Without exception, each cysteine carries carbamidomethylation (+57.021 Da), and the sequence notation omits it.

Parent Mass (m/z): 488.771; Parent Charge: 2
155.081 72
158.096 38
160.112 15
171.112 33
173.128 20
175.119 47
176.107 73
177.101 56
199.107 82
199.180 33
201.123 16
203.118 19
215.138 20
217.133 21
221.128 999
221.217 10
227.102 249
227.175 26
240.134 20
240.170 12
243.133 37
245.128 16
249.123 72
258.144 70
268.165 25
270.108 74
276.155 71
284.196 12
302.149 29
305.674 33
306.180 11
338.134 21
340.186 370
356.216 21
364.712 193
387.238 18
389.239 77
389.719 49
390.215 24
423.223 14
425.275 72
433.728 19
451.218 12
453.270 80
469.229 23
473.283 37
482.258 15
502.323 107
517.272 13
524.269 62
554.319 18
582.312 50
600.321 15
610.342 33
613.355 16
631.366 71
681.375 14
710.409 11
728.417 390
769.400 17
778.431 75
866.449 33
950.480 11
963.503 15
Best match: TFPELIEK
Certainty: weak, 50%
Alternatives: TFPELLEK (weak, 50%)
Leucine and isoleucine cannot be told apart here.
Fragment ions for the first candidate: 221.128 = a2, 728.417 = y6, 340.186 = int. PEL, 227.102 = int. PE, 364.712 = y6 2+, 502.323 = y4, 199.107 = int. PE-CO, 453.270 = int. PELI, 389.239 = y3, 249.123 = b2, 276.155 = y2, 631.366 = y5, 258.144 = y2-H2O, 582.312 = int. PELIE, 243.133 = int. EL, 199.180 = int. LI-CO, 227.175 = int. LI, 217.133 = int. FP-CO, 356.216 = int. ELI, 215.138 = int. EL-CO, 245.128 = int. FP, 613.355 = y5-H2O, 710.409 = y6-H2O

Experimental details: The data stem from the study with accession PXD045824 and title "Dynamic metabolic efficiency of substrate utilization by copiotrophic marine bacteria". The study's record names Alteromonas macleodii and Ruegeria pomeroyi DSS-3. Enzymatic digestion was performed using trypsin. Acquired on Orbitrap Fusion.